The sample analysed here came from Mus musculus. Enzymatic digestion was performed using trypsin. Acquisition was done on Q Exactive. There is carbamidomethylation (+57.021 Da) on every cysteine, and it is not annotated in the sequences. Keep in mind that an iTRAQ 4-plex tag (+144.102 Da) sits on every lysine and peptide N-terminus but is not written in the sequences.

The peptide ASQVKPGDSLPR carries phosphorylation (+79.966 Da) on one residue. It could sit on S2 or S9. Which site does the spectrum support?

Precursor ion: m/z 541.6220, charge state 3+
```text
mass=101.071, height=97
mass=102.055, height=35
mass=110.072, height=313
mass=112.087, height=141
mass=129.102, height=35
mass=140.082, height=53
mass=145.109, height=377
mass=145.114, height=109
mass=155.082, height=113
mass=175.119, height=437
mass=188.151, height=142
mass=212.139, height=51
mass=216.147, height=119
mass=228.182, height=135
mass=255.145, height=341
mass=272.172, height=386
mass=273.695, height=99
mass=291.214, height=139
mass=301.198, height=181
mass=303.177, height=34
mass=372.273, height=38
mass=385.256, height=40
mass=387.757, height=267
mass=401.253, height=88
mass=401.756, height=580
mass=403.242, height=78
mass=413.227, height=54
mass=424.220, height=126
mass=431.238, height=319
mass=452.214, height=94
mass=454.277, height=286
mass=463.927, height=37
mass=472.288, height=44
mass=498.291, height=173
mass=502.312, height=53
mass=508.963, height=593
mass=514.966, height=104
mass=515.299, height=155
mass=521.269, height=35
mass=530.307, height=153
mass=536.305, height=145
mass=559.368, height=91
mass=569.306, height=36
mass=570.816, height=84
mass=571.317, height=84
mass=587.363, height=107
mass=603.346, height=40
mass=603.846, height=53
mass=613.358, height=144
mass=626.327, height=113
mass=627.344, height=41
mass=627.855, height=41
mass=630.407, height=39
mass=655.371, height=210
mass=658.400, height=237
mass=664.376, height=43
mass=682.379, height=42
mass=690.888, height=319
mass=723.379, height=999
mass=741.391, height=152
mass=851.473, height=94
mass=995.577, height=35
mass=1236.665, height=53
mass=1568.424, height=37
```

The observation of b5^2+ at 401.756, b3 at 431.238 and b4 at 530.307 is consistent with S9 and inconsistent with S2. So it is S9: ASQVKPGDS(ph)LPR.

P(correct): 99%
Peak assignments: y7-H3PO4 723.38, precursor-H3PO4^3+ 508.96, b5^2+ 401.76, y1 175.12, y2 272.17, cleaved tag 145.11, y2-NH3 255.15, b3 431.24, y4-H3PO4 454.28, y11-H3PO4^2+ 655.37, y8-H3PO4^2+ 498.29, b4 530.31, b8^2+ 536.31, a1 188.15, imm. R-NH3 112.09, b1 216.15, y6-H3PO4 626.33, int. PG 155.08, int. SQVK 587.36, imm. Q 101.07, b9-H3PO4^2+ 13C 571.32, b9-H3PO4^2+ 570.82, a3 403.24, b3-H2O 413.23, a4 502.31, y3 385.26, int. VK 372.27, y5-H3PO4 569.31, y8-H3PO4 995.58, b2 303.18